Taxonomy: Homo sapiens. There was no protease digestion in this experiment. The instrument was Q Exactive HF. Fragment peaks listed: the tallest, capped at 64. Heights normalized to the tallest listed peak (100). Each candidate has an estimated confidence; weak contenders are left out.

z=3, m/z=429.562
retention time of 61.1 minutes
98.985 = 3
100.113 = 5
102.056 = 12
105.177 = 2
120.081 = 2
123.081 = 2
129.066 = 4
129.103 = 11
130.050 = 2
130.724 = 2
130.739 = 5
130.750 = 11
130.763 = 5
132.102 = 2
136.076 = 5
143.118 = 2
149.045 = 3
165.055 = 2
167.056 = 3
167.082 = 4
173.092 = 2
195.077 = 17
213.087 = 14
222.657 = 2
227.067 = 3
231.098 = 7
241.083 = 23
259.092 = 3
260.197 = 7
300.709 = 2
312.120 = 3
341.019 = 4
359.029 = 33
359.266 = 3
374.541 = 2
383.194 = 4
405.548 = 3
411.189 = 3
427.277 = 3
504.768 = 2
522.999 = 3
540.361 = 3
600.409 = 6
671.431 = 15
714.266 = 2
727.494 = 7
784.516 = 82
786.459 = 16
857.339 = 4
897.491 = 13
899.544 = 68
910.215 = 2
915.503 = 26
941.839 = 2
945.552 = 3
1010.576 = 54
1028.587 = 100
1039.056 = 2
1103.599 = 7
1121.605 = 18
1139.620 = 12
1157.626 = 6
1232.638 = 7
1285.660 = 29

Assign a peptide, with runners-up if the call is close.
#1 EEEDGGIIRRI - 99%

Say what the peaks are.
132.102,y1
222.657,y3^2
727.494,y6
784.516,y7
899.544,y8
1028.587,y9
1157.626,y10
259.092,b2
427.277,y3-NH3
540.361,y4-NH3
1010.576,y9-H2O
1139.620,y10-H2O
241.083,b2-H2O
102.056,a1
231.098,a2

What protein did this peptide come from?
Peptidyl-prolyl cis-trans isomerase FKBP4 (FKBP4, Q02790), residues 144 to 154.

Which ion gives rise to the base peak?
The peak at m/z 1028.587 is y9: the last 9 residues (EDGGIIRRI), charge 1+.